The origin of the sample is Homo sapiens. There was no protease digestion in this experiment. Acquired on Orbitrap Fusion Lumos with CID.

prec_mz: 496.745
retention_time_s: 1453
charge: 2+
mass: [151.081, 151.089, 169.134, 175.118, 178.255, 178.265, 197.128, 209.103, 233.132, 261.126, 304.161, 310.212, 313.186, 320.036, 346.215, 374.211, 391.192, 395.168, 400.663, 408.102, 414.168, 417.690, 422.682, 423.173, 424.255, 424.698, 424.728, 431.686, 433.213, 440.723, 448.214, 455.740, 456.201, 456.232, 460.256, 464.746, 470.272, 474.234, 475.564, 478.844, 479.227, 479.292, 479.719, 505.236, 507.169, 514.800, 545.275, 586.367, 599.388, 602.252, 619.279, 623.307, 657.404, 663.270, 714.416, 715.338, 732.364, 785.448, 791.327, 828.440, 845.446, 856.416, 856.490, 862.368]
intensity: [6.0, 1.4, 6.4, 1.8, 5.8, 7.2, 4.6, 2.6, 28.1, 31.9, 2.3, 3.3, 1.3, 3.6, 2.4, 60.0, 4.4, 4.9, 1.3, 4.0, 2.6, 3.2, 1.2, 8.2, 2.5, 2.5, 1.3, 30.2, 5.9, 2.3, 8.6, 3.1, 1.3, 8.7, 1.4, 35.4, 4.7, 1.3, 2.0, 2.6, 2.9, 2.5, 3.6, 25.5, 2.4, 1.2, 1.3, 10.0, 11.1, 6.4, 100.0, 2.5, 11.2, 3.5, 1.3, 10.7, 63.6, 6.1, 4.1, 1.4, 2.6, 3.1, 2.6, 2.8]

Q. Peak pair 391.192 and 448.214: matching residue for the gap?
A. The residue mass of glycine (G) is 57.021, which matches the gap of 57.022.

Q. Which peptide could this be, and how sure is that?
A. M[Oxidation]LINGGSER, very strong, 99%

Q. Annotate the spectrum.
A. y1 = 175.118, b2-CH4SO = 197.128, a2 = 233.132, b2 = 261.126, y2 = 304.161, b3-CH4SO = 310.212, a3 = 346.215, b3 = 374.211, y3 = 391.192, b4-CH4SO = 424.255, y4 = 448.214, precursor-CH4SO^2+ = 464.746, y5 = 505.236, b5 = 545.275, y6-NH3 = 602.252, y6 = 619.279, y7-NH3 = 715.338, y7 = 732.364, y8 = 845.446
Likely also present: HAADPIITR (2+), giving b2 = 209.103, b4 = 395.168, y5 = 599.388, y6 = 714.416, y7 = 785.448, y8 = 856.490